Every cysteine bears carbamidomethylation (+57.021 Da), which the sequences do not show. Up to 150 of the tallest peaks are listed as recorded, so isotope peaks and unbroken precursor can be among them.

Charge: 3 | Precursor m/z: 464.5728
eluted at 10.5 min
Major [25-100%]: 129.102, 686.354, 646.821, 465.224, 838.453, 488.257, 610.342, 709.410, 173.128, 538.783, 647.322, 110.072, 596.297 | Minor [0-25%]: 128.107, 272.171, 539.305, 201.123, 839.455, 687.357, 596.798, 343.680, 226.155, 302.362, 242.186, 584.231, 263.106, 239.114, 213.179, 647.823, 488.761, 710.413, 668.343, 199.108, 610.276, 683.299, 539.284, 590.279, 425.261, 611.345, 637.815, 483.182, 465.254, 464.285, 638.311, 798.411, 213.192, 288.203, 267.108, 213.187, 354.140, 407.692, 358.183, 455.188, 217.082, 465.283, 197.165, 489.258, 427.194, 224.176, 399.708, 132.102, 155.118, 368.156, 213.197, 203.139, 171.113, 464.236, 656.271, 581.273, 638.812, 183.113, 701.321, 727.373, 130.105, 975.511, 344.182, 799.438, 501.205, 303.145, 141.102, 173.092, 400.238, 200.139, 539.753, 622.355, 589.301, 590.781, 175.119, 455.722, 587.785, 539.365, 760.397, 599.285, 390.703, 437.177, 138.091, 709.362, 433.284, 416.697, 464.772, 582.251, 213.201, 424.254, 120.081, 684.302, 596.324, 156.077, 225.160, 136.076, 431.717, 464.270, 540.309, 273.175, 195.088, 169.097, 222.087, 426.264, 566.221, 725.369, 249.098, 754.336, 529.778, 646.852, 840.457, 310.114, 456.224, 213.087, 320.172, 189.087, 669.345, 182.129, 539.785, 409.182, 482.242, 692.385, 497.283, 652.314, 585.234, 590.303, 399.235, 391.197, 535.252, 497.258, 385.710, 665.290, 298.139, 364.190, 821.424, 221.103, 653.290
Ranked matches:
- VTDTHEVANHRL (0.99)
Formula: C58H94N20O20; Theoretical neutral mass: 1390.6953 Da; Mass error: +0.9 ppm; Intensity explained: 47%; Cleavages seen: 11 of 11; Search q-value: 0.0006; Protein match: Dot/Icm T4SS effector (lpg1851, Q5ZUE7); Location: 209-220; Organism: Legionella pneumophila
Matched peaks: 646.821 y11²⁺ | 838.453 y7 | 488.257 y8²⁺ | 610.342 y5 | 709.410 y6 | 173.128 a2 | 538.783 y9²⁺ | 647.322 y11²⁺ 13C | 110.072 immonium H | 596.297 y10²⁺ | 539.305 y4 | 201.123 b2 | 839.455 y7 13C | 596.798 y10²⁺ 13C | 239.114 internal-TH | 647.823 y11²⁺ 13C2 | 488.761 y8²⁺ 13C | 710.413 y6 13C | 683.299 b6 | 539.284 y9²⁺ 13C | 425.261 y3 | 611.345 y5 13C | 637.815 y11-H2O²⁺ | 483.182 internal-DTHE | 638.311 y11-H2O²⁺ 13C | 288.203 y2 | 267.108 internal-HE | 354.140 internal-DTH | 455.188 internal-TDTH | 217.082 internal-TD | 489.258 y8²⁺ 13C2 | 132.102 y1 | 368.156 internal-THE | 171.113 internal-VA | 638.812 y11-H2O²⁺ 13C2 | 183.113 b2-H2O | 975.511 y8 | 587.785 y10-NH3²⁺ | 684.302 b6 13C | 426.264 y3 13C | 249.098 internal-HE-H2O | 529.778 y9-H2O²⁺ | 840.457 y7 13C2 | 189.087 internal-TD-CO | 692.385 y6-NH3 | 665.290 b6-H2O | 298.139 b3-H2O | 821.424 y7-NH3 | 221.103 internal-TH-H2O

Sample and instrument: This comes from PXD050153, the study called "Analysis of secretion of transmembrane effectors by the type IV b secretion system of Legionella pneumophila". The analysed material came from Legionella pneumophila. The proteins had been digested by trypsin. The spectra come from Q Exactive, and fragmentation was by HCD.